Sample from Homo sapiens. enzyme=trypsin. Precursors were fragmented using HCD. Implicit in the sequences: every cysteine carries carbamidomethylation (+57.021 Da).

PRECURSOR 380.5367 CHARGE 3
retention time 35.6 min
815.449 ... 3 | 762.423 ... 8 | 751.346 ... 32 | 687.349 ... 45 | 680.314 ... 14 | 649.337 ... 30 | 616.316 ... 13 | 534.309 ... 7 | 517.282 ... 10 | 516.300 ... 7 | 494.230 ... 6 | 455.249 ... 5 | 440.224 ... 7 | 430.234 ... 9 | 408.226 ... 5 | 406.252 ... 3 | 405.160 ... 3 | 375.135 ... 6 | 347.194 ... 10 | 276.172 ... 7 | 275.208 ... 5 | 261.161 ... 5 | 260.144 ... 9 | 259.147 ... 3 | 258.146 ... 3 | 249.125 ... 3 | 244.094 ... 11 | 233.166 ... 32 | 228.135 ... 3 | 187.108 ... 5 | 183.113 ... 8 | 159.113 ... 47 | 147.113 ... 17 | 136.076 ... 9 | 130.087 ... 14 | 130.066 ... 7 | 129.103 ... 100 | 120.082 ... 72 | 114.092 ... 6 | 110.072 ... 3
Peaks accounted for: 120.08 [F immonium]; 129.10 [y1-H2O]; 130.09 [y1-NH3]; 147.11 [y1]; 233.17 [a2]; 258.15 [y2-H2O]; 261.16 [b2]; 347.19 [y3]; 405.16 [int. AWM(+15.99)]; 408.23 [y7-CH4SO^2+]; 430.23 [y4-CH4SO]; 440.22 [y7^2+]; 494.23 [y4]; 680.31 [y5]; 687.35 [y6-CH4SO]; 751.35 [y6]; 815.45 [y7-CH4SO]
Best match: LFKAWM(+15.99)AEK, probability 99%
Elemental formula: C54H82N12O13S | Calculated monoisotopic mass: 1138.5845 Da | Mass error: +3.3 ppm | Matched intensity: 64% | Source protein: eIF5-mimic protein 1 (BZW2, Q9Y6E2) | Taxon: Homo sapiens | Neutral mass: 1138.588 Da | Order not fixed by the main ion series: L1-F2, A7-E8